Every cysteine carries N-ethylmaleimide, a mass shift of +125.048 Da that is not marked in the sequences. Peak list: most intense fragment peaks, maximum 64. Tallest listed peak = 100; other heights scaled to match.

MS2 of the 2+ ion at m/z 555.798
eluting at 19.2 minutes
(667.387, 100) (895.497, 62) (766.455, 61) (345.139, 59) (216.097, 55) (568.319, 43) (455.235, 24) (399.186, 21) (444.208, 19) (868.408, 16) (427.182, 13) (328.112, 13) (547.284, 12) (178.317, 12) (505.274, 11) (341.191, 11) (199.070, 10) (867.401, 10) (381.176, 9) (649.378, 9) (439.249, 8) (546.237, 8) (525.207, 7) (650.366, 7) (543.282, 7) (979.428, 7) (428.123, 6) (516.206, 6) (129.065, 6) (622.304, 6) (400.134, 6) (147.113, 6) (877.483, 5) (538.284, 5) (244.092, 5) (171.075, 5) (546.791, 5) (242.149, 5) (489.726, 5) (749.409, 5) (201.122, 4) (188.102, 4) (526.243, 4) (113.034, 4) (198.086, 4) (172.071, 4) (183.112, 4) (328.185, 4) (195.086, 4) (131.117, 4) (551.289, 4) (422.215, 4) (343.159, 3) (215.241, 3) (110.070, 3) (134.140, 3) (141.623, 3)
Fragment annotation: 147.11 y1 +K; 341.19 y3 +GH; 455.24 y4 +N; 568.32 y5 +I; 667.39 y6 +V; 766.46 y7 +V; 895.50 y8 +E; 505.27 y9^2 +N; 216.10 b2 +TN; 345.14 b3 +E; 444.21 b4 +V; 543.28 b5 +V; 551.29 y5-NH3; 650.37 y6-NH3; 877.48 y8-H2O; 439.25 y8-H2O^2; 198.09 b2-H2O; 199.07 b2-NH3; 328.11 b3-NH3; 427.18 b4-NH3; 188.10 a2; 546.79 precursor-H2O^2; 547.28 precursor-NH3^2; 172.07 int. NG; 195.09 int. GH; 244.09 int. NE; 328.19 int. EVV; 343.16 int. NEV; 422.22 int. INGH; 110.07 imm(H)
Leading candidate: TNEVVINGHK
Conf.: near certain
Molecular formula: C47H79N15O16 | Bond coverage: 8 of 9 | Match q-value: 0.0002 | Precursor neutral mass: 1109.581 Da | Residues the ladder does not order: G8-H9

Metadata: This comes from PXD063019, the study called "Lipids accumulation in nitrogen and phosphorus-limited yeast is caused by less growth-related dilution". Species in the dataset: Yarrowia lipolytica and Rhodotorula toruloides. Sample details: strain: IFO0880; material: cells; method: label-free data-dependent acquisition, Orbitrap Fusion Lumos. The protease here was trypsin. Note that fragmentation was by HCD.